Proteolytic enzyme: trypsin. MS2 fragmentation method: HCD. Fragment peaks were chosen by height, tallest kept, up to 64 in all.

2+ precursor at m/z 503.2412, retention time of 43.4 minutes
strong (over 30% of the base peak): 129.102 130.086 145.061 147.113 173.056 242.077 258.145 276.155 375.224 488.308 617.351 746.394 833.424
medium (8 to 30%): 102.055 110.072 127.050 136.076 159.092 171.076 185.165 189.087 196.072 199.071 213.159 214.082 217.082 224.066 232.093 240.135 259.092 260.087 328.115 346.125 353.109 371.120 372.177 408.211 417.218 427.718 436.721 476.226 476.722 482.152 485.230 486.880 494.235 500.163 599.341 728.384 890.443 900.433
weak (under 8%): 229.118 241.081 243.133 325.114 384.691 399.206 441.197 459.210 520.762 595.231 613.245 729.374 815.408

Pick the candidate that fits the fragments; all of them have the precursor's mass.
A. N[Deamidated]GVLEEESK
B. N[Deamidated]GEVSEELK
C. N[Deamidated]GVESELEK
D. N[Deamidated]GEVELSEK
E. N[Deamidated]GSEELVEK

Which one? E, N[Deamidated]GSEELVEK. Matched fragment ions of the b and y series: 5 for A, 5 for B, 6 for C, 6 for D and 11 for E.

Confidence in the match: near certain, 99%
Explained peaks: 102.055 immonium E, 129.102 y1-H2O, 130.086 y1-NH3, 145.061 a2, 147.113 y1, 173.056 b2, 185.165 internal-LV-CO, 189.087 internal-SE-CO, 199.071 internal-SE-H2O, 213.159 internal-LV, 217.082 internal-SE, 229.118 internal-VE, 232.093 a3, 241.081 internal-EE-H2O, 242.077 b3-H2O, 243.133 internal-EL, 258.145 y2-H2O, 259.092 internal-EE, 260.087 b3, 276.155 y2, 328.115 internal-SEE-H2O, 346.125 internal-SEE, 371.120 b4-H2O, 372.177 internal-EEL, 375.224 y3, 408.211 y7-H2O 2+, 417.218 y7 2+, 436.721 y8-H2O 2+, 459.210 internal-SEEL, 488.308 y4, 494.235 precursor-H2O 2+, 500.163 b5-H2O, 599.341 y5-H2O, 613.245 b6-H2O, 617.351 y5, 728.384 y6-H2O, 746.394 y6, 815.408 y7-H2O, 833.424 y7, 890.443 y8